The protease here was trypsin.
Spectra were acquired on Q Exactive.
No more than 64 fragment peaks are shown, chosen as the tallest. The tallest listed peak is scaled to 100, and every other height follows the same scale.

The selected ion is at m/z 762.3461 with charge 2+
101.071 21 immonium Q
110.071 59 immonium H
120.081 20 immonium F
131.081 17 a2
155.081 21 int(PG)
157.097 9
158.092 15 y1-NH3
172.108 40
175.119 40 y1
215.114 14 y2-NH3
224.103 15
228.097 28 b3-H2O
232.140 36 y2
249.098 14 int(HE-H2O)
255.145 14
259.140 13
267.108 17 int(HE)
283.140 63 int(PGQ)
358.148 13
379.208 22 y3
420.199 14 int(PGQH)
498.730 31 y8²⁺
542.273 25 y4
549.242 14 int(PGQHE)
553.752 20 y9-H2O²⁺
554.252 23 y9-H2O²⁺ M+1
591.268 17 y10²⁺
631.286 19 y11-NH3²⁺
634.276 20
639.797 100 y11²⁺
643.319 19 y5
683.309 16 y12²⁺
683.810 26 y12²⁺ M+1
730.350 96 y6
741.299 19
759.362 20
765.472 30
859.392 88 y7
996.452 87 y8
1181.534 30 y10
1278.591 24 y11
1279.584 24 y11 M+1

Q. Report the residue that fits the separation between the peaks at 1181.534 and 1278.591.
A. The gap equals 97.057 and corresponds to proline (P), which has a residue mass of 97.053.

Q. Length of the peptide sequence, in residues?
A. 14 amino acid residues.

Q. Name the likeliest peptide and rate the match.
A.
- ASSPGQHESTYFGR 0.99

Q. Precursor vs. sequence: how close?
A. The theoretical value, m/z 762.3473, yields a relative error of -1.6 ppm.

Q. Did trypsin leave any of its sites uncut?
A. Zero missed sites.

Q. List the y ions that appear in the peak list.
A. y1, y2, y3, y4, y5, y6, y7, y8, y10, y11 and y12.

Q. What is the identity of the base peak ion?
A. It is y11²⁺ at m/z 639.797: the last 11 residues (PGQHESTYFGR), charge 2+.